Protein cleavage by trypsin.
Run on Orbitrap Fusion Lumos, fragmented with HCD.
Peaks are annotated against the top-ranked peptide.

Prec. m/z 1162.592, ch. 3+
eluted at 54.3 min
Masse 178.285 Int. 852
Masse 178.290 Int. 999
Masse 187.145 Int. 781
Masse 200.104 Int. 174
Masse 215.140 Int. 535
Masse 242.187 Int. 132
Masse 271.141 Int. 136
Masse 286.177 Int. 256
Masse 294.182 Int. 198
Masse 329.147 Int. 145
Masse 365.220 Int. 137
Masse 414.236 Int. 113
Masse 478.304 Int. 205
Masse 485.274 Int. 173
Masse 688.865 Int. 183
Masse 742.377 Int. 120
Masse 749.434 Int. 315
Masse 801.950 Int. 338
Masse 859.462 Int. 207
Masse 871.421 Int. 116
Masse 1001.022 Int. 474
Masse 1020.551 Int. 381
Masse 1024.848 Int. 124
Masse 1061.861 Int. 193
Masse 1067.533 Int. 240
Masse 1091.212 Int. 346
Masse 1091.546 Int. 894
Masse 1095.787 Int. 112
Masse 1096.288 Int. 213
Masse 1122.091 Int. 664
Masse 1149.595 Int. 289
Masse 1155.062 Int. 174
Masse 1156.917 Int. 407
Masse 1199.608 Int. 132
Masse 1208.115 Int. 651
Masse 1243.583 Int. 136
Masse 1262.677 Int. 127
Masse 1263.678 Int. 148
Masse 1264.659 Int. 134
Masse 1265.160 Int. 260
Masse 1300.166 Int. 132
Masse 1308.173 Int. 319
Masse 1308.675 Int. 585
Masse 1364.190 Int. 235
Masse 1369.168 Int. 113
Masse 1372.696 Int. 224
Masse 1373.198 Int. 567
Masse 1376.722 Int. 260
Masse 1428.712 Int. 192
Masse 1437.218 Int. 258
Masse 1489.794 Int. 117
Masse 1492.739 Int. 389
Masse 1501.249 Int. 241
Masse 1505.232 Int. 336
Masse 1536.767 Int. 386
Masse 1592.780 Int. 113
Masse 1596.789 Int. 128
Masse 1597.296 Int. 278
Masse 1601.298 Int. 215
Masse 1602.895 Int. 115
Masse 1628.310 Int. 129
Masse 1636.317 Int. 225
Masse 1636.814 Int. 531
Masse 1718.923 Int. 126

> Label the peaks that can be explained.
187.145 a2, 200.104 int. AQ, 215.140 b2, 271.141 int. AQA, 286.177 b3, 294.182 y2, 329.147 int. AQE, 365.220 y3, 414.236 b4, 478.304 y4, 485.274 b5, 688.865 y12(2+), 742.377 b7, 749.434 y6, 801.950 y14(2+), 859.462 y15(2+), 871.421 b8, 1001.022 y18(2+), 1020.551 y9, 1067.533 y29(3+), 1091.212 y30(3+), 1091.546 y30(3+) 13C, 1122.091 y20(2+), 1149.595 y10, 1156.917 p-NH3(3+), 1199.608 y22-NH3(2+), 1208.115 y22(2+), 1243.583 b12, 1262.677 y11, 1263.678 y11 13C, 1264.659 y23(2+), 1265.160 y23(2+) 13C, 1308.173 y24(2+), 1308.675 y24(2+) 13C, 1364.190 y25-NH3(2+), 1369.168 b26(2+), 1372.696 y25(2+), 1373.198 y25(2+) 13C, 1376.722 y12, 1428.712 y26-NH3(2+), 1437.218 y26(2+), 1489.794 y13, 1492.739 y27-NH3(2+), 1501.249 y27(2+), 1536.767 y28(2+), 1596.789 b30(2+), 1597.296 b30(2+) 13C, 1602.895 y14, 1636.317 y30(2+), 1636.814 y30(2+) 13C

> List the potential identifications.
* TIAQAQEESLGDNKPADDLLNLEGVDRDLAFK 99%